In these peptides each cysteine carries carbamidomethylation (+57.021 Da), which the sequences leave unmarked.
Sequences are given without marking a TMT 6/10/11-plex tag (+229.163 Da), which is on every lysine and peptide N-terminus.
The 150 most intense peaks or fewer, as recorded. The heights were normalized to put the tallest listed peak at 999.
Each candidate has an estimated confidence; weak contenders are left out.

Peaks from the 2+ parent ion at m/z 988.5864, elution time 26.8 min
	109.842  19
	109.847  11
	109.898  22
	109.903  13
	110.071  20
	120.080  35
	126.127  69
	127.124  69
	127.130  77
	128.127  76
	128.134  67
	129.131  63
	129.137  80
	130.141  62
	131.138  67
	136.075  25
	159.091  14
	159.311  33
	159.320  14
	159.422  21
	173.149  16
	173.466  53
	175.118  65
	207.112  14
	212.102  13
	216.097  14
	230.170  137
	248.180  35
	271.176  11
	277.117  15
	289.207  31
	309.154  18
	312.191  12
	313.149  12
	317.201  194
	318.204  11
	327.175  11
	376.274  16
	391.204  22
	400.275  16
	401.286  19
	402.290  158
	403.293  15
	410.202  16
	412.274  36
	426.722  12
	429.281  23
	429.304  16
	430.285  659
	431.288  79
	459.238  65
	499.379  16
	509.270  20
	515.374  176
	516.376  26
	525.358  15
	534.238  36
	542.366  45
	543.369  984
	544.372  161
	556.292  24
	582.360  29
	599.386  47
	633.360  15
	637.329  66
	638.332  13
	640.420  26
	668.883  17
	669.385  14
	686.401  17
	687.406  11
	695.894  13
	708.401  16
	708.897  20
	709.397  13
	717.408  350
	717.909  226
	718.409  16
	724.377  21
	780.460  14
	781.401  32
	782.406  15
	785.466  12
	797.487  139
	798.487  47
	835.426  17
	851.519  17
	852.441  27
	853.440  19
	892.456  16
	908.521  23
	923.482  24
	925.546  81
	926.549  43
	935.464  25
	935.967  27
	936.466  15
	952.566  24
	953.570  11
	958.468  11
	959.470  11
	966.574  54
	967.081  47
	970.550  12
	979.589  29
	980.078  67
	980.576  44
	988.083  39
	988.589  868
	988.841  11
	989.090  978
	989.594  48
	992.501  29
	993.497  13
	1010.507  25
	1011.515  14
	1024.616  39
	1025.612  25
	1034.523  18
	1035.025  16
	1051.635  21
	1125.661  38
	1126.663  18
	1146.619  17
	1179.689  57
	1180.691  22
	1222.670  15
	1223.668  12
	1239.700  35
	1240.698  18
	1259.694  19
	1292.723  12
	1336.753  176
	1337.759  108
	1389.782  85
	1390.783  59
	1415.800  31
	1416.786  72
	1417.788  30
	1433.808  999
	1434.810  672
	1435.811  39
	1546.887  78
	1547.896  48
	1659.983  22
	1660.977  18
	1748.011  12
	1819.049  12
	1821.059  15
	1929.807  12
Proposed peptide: SLLPPNTVQPTPTLLR (high)
Calculated monoisotopic mass: 1975.1669 Da
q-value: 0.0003
Residues whose order the peaks leave open: P10-T11, P12-T13
Labelled peaks:
126.127	tag reporter
127.124	tag reporter
127.130	tag reporter
128.127	tag reporter
128.134	tag reporter
129.131	tag reporter
129.137	tag reporter
130.141	tag reporter
131.138	tag reporter
175.118	y1
212.102	int(PN)
216.097	int(NT)
230.170	cleaved tag
271.176	y2-NH3
289.207	a1
309.154	int(PPN)
312.191	int(PTL)
313.149	int(PNT)
317.201	b1
318.204	b1 M+1
401.286	y3
402.290	a2
403.293	a2 M+1
410.202	int(PPNT)
412.274	b2-H2O
430.285	b2
431.288	b2 M+1
509.270	int(PPNTV)
515.374	a3
516.376	a3 M+1
525.358	b3-H2O
543.369	b3
544.372	b3 M+1
582.360	y5-NH3
599.386	y5
637.329	int(PPNTVQ)
638.332	int(PPNTVQ) M+1
640.420	b4
668.883	y12²⁺
669.385	y12²⁺ M+1
708.401	y13-H2O²⁺
708.897	y13-NH3²⁺
709.397	y13-NH3²⁺ M+1
717.408	y13²⁺
717.909	y13²⁺ M+1
718.409	y13²⁺ M+2
780.460	y7-NH3
797.487	y7
798.487	y7 M+1
851.519	b6
908.521	y8-NH3
925.546	y8
926.549	y8 M+1
952.566	b7
953.570	b7 M+1
979.589	precursor-H2O²⁺
980.078	precursor-NH3²⁺
980.576	precursor-NH3²⁺ M+1
988.589	precursor²⁺
989.090	precursor²⁺ M+1
989.594	precursor²⁺ M+2
1024.616	y9
1025.612	y9 M+1
1051.635	b8
1125.661	y10
1126.663	y10 M+1
1179.689	b9
1180.691	b9 M+1
1222.670	y11-NH3
1223.668	y11-NH3 M+1
1239.700	y11
1240.698	y11 M+1
1336.753	y12
1337.759	y12 M+1
1415.800	y13-H2O
1416.786	y13-NH3
1417.788	y13-NH3 M+1
1433.808	y13
1434.810	y13 M+1
1435.811	y13 M+2
1546.887	y14
1547.896	y14 M+1
1659.983	y15
1660.977	y15 M+1

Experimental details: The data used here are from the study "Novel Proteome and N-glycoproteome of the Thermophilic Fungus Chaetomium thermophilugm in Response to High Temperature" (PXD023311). Source organism: Thermochaetoides thermophila. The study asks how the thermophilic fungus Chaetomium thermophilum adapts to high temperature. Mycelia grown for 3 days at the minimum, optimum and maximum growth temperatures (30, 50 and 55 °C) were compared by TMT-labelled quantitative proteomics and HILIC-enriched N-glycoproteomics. Experimental condition: strain: CGMCC 3.17990; material: mycelium; medium: CCM medium; time: 3 days growth; temperature: 30, 50 and 55 °C mixed in one TMT set; fraction: 17. For digestion, trypsin was used. Instrument: Q Exactive Plus, HCD.